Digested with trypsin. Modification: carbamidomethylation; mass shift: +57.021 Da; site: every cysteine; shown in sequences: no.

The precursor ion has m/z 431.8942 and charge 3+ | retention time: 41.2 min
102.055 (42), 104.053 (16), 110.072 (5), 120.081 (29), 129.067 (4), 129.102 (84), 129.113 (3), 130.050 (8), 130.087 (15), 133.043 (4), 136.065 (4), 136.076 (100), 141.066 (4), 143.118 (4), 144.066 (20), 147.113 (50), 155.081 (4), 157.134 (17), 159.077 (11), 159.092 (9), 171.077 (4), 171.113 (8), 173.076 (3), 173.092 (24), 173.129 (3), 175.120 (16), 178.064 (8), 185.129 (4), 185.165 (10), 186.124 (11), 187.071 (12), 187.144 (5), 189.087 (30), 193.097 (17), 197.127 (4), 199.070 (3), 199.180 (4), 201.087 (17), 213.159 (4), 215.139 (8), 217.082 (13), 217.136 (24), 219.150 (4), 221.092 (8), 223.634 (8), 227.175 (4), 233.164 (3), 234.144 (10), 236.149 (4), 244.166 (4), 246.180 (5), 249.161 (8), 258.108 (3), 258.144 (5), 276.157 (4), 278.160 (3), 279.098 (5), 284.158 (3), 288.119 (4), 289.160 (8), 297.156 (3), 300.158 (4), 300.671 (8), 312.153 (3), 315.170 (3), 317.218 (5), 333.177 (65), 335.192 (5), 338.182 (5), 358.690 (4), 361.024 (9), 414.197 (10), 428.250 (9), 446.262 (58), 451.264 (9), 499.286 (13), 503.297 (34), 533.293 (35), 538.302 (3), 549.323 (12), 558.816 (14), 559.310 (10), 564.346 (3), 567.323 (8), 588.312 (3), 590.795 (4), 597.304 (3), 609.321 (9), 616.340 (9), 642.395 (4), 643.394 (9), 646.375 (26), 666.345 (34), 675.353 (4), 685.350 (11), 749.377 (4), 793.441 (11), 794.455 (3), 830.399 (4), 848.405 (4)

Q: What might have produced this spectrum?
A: LKADAEGYLGEK [0.99]

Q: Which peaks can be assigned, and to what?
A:
imm E	102.055
y1-18	129.102
y1-17	130.087
imm Y	136.076
y1	147.113
y4^2	223.634
y2-18	258.144
y2	276.157
y3-18	315.170
y3	333.177
b4	428.250
y4	446.262
b5	499.286
y11^2	590.795
y5	609.321
y6	666.345
b7	685.350
b8-18	830.399
Another precursor seems to contribute: AEGKNPFTLTSK (3+, m/z 431.57): b2 201.087, y2 234.144, b3 258.108, y3 335.192, y5 549.323, y7 793.441